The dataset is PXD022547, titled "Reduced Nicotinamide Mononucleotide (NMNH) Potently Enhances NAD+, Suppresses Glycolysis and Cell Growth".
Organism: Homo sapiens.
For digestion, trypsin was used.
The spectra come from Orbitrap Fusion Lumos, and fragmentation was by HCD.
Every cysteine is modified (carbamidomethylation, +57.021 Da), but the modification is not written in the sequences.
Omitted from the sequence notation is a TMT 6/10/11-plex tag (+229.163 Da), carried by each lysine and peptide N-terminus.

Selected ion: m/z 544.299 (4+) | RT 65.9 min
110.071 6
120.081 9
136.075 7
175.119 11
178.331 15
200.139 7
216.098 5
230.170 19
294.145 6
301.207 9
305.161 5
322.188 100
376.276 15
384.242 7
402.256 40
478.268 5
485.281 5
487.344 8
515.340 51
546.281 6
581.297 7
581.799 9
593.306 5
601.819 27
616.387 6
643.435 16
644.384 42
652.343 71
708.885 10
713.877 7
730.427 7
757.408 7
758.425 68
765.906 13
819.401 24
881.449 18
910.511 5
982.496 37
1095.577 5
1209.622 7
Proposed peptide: ATLENITNLRPVGEDFR - almost certain, 99%
Theoretical neutral mass: 2173.1694 Da | Share of listed intensity explained: 75% | Protein: CXXC motif containing zinc binding protein (CZIB, Q9NWV4) | Position in protein: 10-26 | Neutral mass: 2173.167 Da
Ions assigned:
imm. F 120.081
y1 175.119
internal TN 216.098
tag ion 230.170
b1 301.207
y2-NH3 305.161
y2 322.188
b2-H2O 384.242
b2 402.256
internal TNLR 485.281
a3 487.344
b3 515.340
y10-NH3 2+ 593.306
y10 2+ 601.819
a4 616.387
b4 644.384
y11 2+ 652.343
y12 2+ 708.885
a5 730.427
b5 758.425
y13 2+ 765.906
y7 819.401